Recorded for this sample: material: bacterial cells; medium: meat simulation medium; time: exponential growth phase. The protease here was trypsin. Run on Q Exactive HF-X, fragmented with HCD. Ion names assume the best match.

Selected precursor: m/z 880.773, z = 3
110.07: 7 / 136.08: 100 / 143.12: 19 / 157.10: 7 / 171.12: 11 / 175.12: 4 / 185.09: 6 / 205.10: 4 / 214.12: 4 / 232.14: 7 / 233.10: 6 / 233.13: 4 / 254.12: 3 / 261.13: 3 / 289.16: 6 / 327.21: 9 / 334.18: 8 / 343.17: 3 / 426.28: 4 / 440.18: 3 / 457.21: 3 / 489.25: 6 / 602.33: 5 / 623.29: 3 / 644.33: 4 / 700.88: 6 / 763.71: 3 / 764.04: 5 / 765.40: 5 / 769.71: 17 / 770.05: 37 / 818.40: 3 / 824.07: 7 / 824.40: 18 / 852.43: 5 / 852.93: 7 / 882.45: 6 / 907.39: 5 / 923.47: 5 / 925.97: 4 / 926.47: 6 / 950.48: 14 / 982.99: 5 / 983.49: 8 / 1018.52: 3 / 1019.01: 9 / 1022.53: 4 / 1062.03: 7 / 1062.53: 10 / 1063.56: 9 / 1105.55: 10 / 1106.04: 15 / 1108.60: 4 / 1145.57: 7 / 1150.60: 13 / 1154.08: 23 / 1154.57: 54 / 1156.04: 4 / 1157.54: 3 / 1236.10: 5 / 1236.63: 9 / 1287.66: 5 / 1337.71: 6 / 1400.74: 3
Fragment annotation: y(1) +R 175.12, y(2) +G 232.14, y(4) +QE 489.25, y(5) +I 602.33, y(6) +Y 765.40, y(8) +GQ 950.48, y(9) +L 1063.56, y(10) +S 1150.60, y(11) +H 1287.66, y(11)²⁺ 644.33, y(12) +L 1400.74, y(12)²⁺ 700.88, y(15)²⁺ +STD 852.43, y(16)²⁺ +F 925.97, y(17)²⁺ +N 982.99, y(18)²⁺ +A 1018.52, y(19)²⁺ +S 1062.03, y(20)²⁺ +S 1105.55, y(21)³⁺ +P 769.71, y(22)³⁺ +Y 824.07, b(2) +GI 171.12, b(3) +Y 334.18, y(21)-NH3²⁺ 1145.57, a(2) 143.12, int(PS-CO) 157.10, int(PS) 185.09, int(YP-CO) 233.13, int(YP) 261.13, int(PSSA) 343.17, int(PSSAN) 457.21, imm. H 110.07, imm. Y 136.08, y(21)³⁺+i 770.05, y(22)³⁺+i 824.40, y(15)²⁺+i 852.93, y(16)²⁺+i 926.47, y(17)²⁺+i 983.49, y(19)²⁺+i 1062.53, y(20)²⁺+i 1106.04
Peptide candidates:
1. GIYPSSANFSTDLHSLGQYIQEGR: 99%
Modified residues: none
Calculated monoisotopic mass: 2639.2616 Da
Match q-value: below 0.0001
Precursor neutral mass: 2639.297 Da